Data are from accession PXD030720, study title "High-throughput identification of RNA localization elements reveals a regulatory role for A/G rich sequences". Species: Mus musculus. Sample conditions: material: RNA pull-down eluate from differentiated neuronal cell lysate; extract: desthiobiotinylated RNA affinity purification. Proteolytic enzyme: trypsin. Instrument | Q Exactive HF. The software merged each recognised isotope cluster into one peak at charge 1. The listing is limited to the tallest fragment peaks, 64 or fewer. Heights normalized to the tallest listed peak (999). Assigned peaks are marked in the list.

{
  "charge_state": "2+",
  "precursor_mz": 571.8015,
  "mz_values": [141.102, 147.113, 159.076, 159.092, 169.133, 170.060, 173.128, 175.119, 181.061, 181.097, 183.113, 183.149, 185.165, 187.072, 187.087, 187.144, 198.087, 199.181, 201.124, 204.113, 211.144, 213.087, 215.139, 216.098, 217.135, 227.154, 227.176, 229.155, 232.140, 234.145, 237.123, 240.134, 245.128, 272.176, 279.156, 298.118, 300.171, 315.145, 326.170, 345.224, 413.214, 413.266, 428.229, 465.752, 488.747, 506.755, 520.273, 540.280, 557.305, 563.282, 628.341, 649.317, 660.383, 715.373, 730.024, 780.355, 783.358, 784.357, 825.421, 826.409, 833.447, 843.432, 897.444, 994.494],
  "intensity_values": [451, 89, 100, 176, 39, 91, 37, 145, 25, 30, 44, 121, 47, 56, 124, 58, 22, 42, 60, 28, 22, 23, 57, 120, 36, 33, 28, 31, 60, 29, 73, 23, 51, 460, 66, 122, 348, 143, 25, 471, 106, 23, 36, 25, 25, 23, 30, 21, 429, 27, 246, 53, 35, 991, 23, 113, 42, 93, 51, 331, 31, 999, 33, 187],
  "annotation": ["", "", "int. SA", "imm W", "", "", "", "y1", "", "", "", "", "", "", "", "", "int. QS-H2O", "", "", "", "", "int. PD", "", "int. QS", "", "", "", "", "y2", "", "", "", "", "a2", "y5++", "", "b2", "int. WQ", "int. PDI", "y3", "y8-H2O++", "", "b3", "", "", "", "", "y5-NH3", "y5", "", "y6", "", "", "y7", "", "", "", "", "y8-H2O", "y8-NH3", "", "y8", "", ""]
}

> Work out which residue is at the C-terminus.
R, arginine.

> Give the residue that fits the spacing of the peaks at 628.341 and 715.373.
A gap of 87.032 fits serine (S), residue mass 87.032.

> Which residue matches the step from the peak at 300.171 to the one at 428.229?
Observed 128.058, residue mass 128.059, matched to glutamine (Q).

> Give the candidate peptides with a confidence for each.
IWQSAPDIGR - 99%